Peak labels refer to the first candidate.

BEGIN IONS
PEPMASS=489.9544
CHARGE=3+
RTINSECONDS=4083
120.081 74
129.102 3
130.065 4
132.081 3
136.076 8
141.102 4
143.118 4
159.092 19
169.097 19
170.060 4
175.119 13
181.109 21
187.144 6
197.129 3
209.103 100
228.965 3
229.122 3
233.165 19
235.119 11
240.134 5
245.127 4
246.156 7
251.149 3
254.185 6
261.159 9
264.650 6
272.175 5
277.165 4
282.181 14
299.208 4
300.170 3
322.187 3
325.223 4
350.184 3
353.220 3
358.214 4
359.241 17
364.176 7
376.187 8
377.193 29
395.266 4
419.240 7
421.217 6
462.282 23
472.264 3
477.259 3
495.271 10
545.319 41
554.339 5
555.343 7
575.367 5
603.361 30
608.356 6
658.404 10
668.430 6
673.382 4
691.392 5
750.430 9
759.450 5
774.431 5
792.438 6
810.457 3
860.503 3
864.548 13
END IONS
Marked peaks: {"y1+ +R": 175.119, "y2+ +A": 246.156, "y3+ +L": 359.241, "y4+ +W": 545.319, "y5+ +L": 658.404, "y6+ +T": 759.450, "y7+ +T": 860.503, "b2+ +HP": 235.119, "b4+ +FL": 495.271, "b5+ +L": 608.356, "b7+ +TT": 810.457, "y4-NH3++": 264.650, "b3-H2O+": 364.176, "b4-H2O+": 477.259, "b6-H2O+": 691.392, "b7-H2O+": 792.438, "internal PFL": 358.214, "immonium F": 120.081, "immonium W": 159.092}
Sequence: HPFLLTTLWLAR (0.99)
Mods: none; Error: +1.1 ppm; Bond coverage: 9 of 11

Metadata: The sample: organism: Metallosphaera javensis; material: whole cells; treatment: none (host monoculture). The protease used was trypsin. Fragmentation: HCD; instrument: Orbitrap Exploris 480.